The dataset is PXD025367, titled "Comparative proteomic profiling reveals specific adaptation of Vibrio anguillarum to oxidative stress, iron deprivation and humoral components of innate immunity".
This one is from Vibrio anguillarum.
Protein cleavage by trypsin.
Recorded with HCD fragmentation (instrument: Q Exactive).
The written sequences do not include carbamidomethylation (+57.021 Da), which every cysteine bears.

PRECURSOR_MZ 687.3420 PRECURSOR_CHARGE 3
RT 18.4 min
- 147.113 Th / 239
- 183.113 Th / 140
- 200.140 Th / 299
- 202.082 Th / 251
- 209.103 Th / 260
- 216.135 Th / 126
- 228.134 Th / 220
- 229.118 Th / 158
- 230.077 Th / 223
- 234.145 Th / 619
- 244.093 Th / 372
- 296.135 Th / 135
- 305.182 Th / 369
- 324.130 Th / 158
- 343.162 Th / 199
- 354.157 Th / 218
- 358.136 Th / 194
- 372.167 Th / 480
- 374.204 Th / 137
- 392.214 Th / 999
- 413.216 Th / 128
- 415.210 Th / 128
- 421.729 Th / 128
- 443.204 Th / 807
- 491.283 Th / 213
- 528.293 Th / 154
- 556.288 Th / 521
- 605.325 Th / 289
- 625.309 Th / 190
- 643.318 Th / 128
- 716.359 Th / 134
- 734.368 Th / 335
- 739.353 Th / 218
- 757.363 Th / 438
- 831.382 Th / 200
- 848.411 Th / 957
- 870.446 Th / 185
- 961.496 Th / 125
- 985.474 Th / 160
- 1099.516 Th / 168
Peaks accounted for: y1 = 147.113, int NL-28 = 200.140, int SN = 202.082, int HA = 209.103, y2-18 = 216.135, int NL = 228.134, int LD = 229.118, int DN = 230.077, y2 = 234.145, int NE = 244.093, int SHA = 296.135, y3 = 305.182, int NLD = 343.162, b3-18 = 354.157, int NEN = 358.136, b3 = 372.167, y4-18 = 374.204, y4 = 392.214, a4 = 415.210, b4 = 443.204, y5 = 491.283, a5 = 528.293, b5 = 556.288, y6 = 605.325, b6-18 = 625.309, b6 = 643.318, y7-18 = 716.359, y7 = 734.368, b7-18 = 739.353, b7 = 757.363, y8-17 = 831.382, y8 = 848.411, b8 = 870.446, y9 = 961.496, b9 = 985.474, b10 = 1099.516
Peptide: FSHAISNLDNINENVSASK
Confidence in the match: very high
Other candidates: none found
Modified residues: none
Elemental formula: C87H138N26O32
Theoretical neutral mass: 2058.9970 Da
Matched intensity: 95%
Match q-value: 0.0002
Residues whose order the peaks leave open: F1-H3